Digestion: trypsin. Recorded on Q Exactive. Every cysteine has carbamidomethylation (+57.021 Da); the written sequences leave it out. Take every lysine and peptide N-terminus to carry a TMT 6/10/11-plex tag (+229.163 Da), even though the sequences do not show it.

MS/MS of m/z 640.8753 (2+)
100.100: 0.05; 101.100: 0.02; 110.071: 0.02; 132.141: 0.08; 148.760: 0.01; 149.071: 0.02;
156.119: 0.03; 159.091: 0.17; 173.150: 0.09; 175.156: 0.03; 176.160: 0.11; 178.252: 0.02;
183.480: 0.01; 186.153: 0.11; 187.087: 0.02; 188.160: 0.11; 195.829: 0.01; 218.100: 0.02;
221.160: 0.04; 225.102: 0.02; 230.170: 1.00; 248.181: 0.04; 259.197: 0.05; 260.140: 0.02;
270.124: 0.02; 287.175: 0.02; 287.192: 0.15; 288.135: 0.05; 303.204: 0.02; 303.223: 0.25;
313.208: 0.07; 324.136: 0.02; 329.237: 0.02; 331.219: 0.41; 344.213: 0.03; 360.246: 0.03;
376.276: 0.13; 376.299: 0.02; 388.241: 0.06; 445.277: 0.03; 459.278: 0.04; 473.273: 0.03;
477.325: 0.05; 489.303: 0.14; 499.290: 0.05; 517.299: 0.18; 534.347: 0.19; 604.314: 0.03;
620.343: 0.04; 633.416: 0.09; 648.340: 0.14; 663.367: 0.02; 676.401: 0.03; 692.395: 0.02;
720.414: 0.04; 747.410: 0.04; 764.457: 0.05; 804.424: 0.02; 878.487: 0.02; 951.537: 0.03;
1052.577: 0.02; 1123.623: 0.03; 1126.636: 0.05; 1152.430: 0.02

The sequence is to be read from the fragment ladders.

From precursor m/z 640.8753 and charge 2+, the neutral mass comes to 1279.736 Da.

Here is the y series, read from the C-terminus and starting from water plus a proton (19.018):
y1 376.276: +357.258 = K(+229.16)
y2 477.325: +101.049 = T
y3 534.347: +57.022 = G
y4 633.416: +99.069 = V
y5 764.457: +131.041 = M
From the final y ion to the whole peptide (MH+): 516.29 = a gap, perhaps M + R, or T + W, after taking off the terminal +229.16

b series, read from the N-terminus, beginning at a proton (1.007):
b1 331.219: +330.212 = T with the terminal +229.16
b2 517.299: +186.080 = W
b3 648.340: +131.041 = M
b4 747.410: +99.070 = V
b5 804.424: +57.014 = G
From the end of the b ladder to the whole peptide (MH+, less water): 458.31 = a gap, perhaps K(+229.16) + T

We match the spectrum to TWMVGTK, calculated mass 1279.736 Da.

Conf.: confident
Peak assignments:
376.276 y1
477.325 y2
534.347 y3
633.416 y4
764.457 y5
331.219 b1
517.299 b2
648.340 b3
747.410 b4
804.424 b5
499.290 b2-H2O
303.223 a1
489.303 a2
620.343 a3
159.091 imm(W)
230.170 intact tag